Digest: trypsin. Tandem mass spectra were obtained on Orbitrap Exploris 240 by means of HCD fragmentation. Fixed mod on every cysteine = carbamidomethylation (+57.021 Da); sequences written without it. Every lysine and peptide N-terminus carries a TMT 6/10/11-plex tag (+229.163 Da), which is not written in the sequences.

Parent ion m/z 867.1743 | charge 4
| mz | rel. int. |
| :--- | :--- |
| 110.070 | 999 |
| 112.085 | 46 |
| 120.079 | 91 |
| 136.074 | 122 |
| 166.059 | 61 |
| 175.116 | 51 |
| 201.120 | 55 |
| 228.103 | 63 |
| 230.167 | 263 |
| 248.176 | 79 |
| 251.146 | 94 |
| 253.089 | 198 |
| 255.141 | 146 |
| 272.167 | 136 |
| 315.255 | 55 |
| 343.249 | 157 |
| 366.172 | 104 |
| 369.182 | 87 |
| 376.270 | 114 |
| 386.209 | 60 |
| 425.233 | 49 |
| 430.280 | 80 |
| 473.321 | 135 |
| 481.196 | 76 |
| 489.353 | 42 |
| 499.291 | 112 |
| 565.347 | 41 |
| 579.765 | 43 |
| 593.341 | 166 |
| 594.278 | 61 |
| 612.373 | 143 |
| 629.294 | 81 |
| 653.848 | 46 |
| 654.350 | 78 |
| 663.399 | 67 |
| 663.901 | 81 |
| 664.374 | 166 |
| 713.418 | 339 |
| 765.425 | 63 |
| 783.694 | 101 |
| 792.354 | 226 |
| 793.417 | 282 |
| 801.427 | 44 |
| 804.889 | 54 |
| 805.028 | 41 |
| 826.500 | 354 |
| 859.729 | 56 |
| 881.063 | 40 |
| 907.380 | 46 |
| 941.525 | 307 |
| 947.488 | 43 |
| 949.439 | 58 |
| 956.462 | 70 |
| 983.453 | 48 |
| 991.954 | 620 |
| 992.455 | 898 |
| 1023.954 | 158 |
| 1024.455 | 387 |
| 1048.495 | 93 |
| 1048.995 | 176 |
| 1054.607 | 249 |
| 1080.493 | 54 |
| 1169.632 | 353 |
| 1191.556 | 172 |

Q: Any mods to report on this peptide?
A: Yes. Mods: oxidation on M6.

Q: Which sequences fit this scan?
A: LSYAEM(ox)AEDYPRYPDIHDLDLTLLNPR (confidence 0.99)

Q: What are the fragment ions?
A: 110.070 (Imm-H) | 112.085 (Imm-R-NH3) | 136.074 (Imm-Y) | 175.116 (y1) | 230.167 (cleaved tag) | 251.146 (int. IH) | 253.089 (int. HD) | 255.141 (y2-NH3) | 272.167 (y2) | 315.255 (a1) | 343.249 (b1) | 366.172 (int. DIH) | 369.182 (y3-NH3) | 386.209 (y3) | 430.280 (b2) | 481.196 (int. DIHD) | 499.291 (y4) | 565.347 (a3) | 593.341 (b3) | 612.373 (y5) | 629.294 (int. PRYPD) | 653.848 (y11++) | 664.374 (b4) | 713.418 (y6) | 765.425 (a5) | 793.417 (b5) | 826.500 (y7) | 941.525 (y8) | 947.488 (b7-CH4SO) | 1023.954 (b15++) | 1054.607 (y9) | 1080.493 (b16++) | 1169.632 (y10) | 1191.556 (b9-CH4SO)

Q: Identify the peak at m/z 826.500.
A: The ion at m/z 826.500 is y7, corresponding to the last 7 residues (LTLLNPR), charge 1+.

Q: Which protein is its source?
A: H(+)/Cl(-) exchange transporter 6 (Clcn6, O35454), residues 773 to 799; number of other genes with the same peptide: 1.

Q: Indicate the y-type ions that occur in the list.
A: y1, y2, y3, y4, y5, y6, y7, y8, y9, y10 and y11.